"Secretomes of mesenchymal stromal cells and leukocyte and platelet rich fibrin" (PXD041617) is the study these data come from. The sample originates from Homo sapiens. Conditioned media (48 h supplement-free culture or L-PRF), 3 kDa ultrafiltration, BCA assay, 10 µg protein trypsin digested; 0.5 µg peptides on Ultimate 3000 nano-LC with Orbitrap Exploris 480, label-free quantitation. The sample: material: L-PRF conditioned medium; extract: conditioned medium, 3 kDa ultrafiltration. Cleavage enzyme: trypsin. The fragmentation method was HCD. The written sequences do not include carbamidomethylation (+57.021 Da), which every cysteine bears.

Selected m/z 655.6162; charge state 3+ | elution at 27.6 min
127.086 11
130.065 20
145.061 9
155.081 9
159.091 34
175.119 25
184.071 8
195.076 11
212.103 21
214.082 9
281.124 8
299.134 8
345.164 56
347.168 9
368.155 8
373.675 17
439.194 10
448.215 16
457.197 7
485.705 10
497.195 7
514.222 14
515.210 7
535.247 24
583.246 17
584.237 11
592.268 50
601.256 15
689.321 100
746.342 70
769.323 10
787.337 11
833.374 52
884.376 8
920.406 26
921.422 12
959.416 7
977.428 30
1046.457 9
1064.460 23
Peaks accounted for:
m/z 175.119: y1
m/z 347.168: y3
m/z 448.215: y4
m/z 535.247: y5
m/z 592.268: y6
m/z 689.321: y7
m/z 345.164: y7(2+)
m/z 746.342: y8
m/z 373.675: y8(2+)
m/z 833.374: y9
m/z 920.406: y10
m/z 977.428: y11
m/z 1064.460: y12
m/z 212.103: b2
m/z 299.134: b3
m/z 514.222: b6
m/z 601.256: b7
m/z 787.337: b8
m/z 959.416: y11-18
m/z 1046.457: y12-18
m/z 195.076: b2-17
m/z 281.124: b3-18
m/z 368.155: b4-18
m/z 439.194: b5-18
m/z 497.195: b6-17
m/z 583.246: b7-18
m/z 584.237: b7-17
m/z 769.323: b8-18
m/z 127.086: int GP-28
m/z 145.061: int GS
m/z 155.081: int GP
m/z 515.210: int PGSTGN(+0.98)
m/z 159.091: immonium W
Plausible peptides:
  NPSSAGSWNSGSSGPGSTGN(+0.98)R - 0.98
Modified residues: deamidation on N20 | Monoisotopic mass: 1963.8256 Da | Precursor error: +0.6 ppm | Intensity explained: 91% | Precursor neutral mass: 1963.827 Da | Stretches of unproven order: N1-P2, S4-G6, G19-N20